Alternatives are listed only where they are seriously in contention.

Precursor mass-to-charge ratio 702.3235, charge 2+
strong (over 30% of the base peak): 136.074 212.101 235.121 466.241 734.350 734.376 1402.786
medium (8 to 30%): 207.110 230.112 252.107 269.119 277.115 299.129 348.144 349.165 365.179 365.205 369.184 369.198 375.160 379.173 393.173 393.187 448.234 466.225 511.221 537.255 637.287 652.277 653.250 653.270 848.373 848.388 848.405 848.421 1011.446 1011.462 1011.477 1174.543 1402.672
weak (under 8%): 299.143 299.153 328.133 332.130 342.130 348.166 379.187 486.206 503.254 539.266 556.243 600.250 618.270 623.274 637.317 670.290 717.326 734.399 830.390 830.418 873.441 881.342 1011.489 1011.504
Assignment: ASAYYNPGNPHNV
Conf.: 0.99
Modifications: none | Elemental formula: C62H86N18O20 | Monoisotopic mass: 1402.6266 Da | Mass error: +4.2 ppm | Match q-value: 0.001 | Organism: Homo sapiens | Measured neutral mass: 1402.632 Da
Ion assignments: 369.184 y3, 466.241 y4, 637.317 y6, 734.350 y7, 848.405 y8, 1011.462 y9, 1174.543 y10, 623.274 y11^2, 230.112 b3, 393.173 b4, 556.243 b5, 670.290 b6, 448.234 y4-H2O, 717.326 y7-NH3, 212.101 b3-H2O, 375.160 b4-H2O, 652.277 b6-H2O, 653.250 b6-NH3, 365.179 a4, 235.121 int PH, 252.107 int HN, 269.119 int NPG, 349.165 int NPH, 136.074 imm(Y), 653.270 b6-H2O iso1

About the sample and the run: The sample was obtained from Homo sapiens. Conditions of this sample: run type: fraction series; strain: IHW09043; material: HLA-homozygous B lymphoblastoid cells; medium: RPMI with 15% fetal bovine serum and sodium pyruvate; extract: HLA-DQ-bound peptides (SPVL3 antibody affinity eluate); fraction: RP-HPLC fraction 17. Proteolytic digestion was not part of the sample preparation. Instrument: TripleTOF 5600.